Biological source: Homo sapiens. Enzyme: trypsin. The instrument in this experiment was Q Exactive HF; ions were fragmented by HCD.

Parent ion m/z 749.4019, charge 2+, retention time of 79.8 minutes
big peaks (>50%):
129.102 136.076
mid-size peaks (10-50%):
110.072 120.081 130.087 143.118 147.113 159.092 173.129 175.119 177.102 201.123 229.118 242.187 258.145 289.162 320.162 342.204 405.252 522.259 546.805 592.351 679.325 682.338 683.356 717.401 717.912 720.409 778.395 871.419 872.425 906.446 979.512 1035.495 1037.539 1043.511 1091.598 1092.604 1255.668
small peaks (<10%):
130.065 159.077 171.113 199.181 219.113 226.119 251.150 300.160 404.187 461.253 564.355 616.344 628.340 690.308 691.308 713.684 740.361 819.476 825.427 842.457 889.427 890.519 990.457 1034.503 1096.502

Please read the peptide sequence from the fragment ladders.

For precursor m/z 749.4019 and charge 2+: neutral mass 1496.789 Da.

y series from the C-terminal end, starting value H2O + H+ (19.018):
y1 147.113: +128.095 = K
y3 461.253: +314.140 = a gap, perhaps Q + W
y5 679.325: +218.072 = a gap, perhaps A + M(+15.99), or M + S
y6 778.395: +99.070 = V
y7 906.446: +128.051 = Q
y8 1043.511: +137.065 = H
Final y -> MH+: 454.29 = unidentified residues

Reading the b ions from the N-terminus, with a proton (1.007) as the start:
b2 229.118: +228.111 = a gap, perhaps D + L/I, or E + V, or M + P
b3 342.204: +113.086 = L/I
b5 592.351: +250.147 = a gap, perhaps H + L/I
b6 720.409: +128.058 = Q
b7 819.476: +99.067 = V
b8 890.519: +71.043 = A
b9 1037.539: +147.020 = M(+15.99)
Remaining mass between the last b ion and MH+ - H2O: 442.25 = unidentified residues

Between the cleavages of b 342.204 and y 1043.511, by the precursor mass: 113.09 = L/I

Sequence with mass gaps: {228.111}LLHQVAM(ox){314.140}K. Each L may be isoleucine.

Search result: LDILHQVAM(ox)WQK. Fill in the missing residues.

- LD: calculated 228.111, observed 228.111
- WQ: calculated 314.138, observed 314.140
Whole peptide: calculated 1496.781 Da, measured 1496.789.

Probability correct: 99%
Fragment ions: 110.07 -> Imm-H, 129.10 -> y1-H2O, 130.09 -> y1-NH3, 147.11 -> y1, 159.09 -> Imm-W, 201.12 -> a2, 229.12 -> b2, 258.15 -> y2-NH3, 342.20 -> b3, 461.25 -> y3, 522.26 -> y8^2+, 564.36 -> a5, 592.35 -> b5, 679.33 -> y5, 717.40 -> p-CH4SO^2+, 720.41 -> b6, 778.40 -> y6, 819.48 -> b7, 842.46 -> y7-CH4SO, 889.43 -> y7-NH3, 890.52 -> b8, 906.45 -> y7, 979.51 -> y8-CH4SO, 1037.54 -> b9, 1043.51 -> y8, 1092.60 -> y9-CH4SO